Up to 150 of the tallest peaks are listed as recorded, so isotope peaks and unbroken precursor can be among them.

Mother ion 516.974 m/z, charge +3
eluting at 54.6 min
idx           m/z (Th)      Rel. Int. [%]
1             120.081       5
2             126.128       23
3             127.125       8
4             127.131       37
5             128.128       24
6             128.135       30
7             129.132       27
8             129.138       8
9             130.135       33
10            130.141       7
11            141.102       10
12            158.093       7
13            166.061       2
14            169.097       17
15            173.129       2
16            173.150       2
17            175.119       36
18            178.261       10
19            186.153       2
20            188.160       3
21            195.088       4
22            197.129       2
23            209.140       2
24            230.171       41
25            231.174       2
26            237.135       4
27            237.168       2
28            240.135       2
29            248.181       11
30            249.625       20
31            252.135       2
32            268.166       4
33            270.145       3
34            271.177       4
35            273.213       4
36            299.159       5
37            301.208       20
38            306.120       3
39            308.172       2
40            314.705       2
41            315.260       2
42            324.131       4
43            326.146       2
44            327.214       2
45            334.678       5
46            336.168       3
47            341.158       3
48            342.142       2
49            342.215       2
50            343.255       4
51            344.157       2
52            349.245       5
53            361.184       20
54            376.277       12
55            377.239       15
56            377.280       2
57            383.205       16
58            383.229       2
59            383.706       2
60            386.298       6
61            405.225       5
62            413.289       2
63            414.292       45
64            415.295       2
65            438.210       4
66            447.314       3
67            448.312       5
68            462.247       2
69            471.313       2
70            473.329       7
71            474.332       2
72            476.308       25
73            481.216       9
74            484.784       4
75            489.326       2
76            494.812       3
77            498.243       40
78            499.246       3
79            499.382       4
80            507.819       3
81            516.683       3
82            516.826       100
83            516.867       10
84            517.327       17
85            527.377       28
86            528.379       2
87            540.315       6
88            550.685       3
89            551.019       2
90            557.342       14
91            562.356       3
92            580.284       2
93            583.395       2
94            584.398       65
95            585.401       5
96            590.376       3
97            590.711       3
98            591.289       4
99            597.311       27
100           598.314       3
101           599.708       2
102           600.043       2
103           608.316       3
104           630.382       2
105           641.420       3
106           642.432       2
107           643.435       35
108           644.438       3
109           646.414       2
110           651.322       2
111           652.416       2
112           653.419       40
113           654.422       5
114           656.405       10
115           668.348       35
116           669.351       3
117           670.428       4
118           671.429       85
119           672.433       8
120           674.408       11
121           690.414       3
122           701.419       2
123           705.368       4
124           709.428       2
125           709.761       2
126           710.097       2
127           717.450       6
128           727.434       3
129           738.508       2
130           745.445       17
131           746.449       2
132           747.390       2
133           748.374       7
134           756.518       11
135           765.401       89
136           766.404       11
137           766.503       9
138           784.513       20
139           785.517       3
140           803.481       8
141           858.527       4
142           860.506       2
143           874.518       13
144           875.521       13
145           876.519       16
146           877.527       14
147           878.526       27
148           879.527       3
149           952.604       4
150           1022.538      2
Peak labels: y1 at 175.12, y3 at 361.18, y4 at 498.24, y4^2 at 249.63, y5 at 597.31, y5^2 at 299.16, y6 at 668.35, y6^2 at 334.68, y7 at 765.40, y7^2 at 383.21, y10 at 1022.54, b1 at 301.21, b2 at 414.29, b3 at 527.38, b4 at 584.40, b5 at 671.43, b6 at 784.51, b8 at 952.60, y1-17 at 158.09, y3-17 at 344.16, y4-17 at 481.22, y5-17 at 580.28, y6-17 at 651.32, y7-18 at 747.39, y7-17 at 748.37, b5-18 at 653.42, b6-18 at 766.50, a1 at 273.21, a2 at 386.30, a3 at 499.38, a5 at 643.44, a6 at 756.52, internal-PA-28 at 141.10, internal-PA at 169.10, internal-HG at 195.09, internal-VH-28 at 209.14, internal-VH at 237.14, internal-PAV at 268.17, internal-HGE-18 at 306.12, internal-AVH at 308.17, internal-HGE at 324.13, internal-PAVH at 405.23, internal-PAVHG at 462.25, internal-PAVHGE at 591.29, whole tag at 230.17, reporter at 126.13, reporter at 127.13, reporter at 127.13, reporter at 128.13, reporter at 128.14, reporter at 129.13, reporter at 129.14, reporter at 130.14, reporter at 130.14, whole tag isotope at 231.17, y7^2 isotope at 383.71, b2 isotope at 415.30, y4 isotope at 499.25, b3 isotope at 528.38, b4 isotope at 585.40, y5 isotope at 598.31, a5 isotope at 644.44, b5-18 isotope at 654.42, y6 isotope at 669.35, b5 isotope at 672.43, y7 isotope at 766.40, b6 isotope at 785.52
Shortlist:
1) [TMT6plex]-ALLGSLPAVHGER [high]
Calculated monoisotopic mass: 1547.8987 Da; Cleavages seen: 11 of 12; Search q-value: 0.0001; Neutral mass: 1547.900 Da

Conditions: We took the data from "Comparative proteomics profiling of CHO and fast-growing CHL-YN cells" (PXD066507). The analysed material came from Cricetulus griseus. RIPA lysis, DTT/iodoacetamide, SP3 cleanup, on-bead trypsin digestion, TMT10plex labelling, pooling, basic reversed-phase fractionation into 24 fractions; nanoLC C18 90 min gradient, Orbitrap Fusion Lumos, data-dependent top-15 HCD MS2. The sample: tmt channels: CHO-K1-IgG cells, CHL-YN-IgG cells, lung tissue (triplicates); fraction: 24. The digest was prepared with trypsin. Fragmentation was carried out by HCD, with Orbitrap Fusion Lumos as the instrument.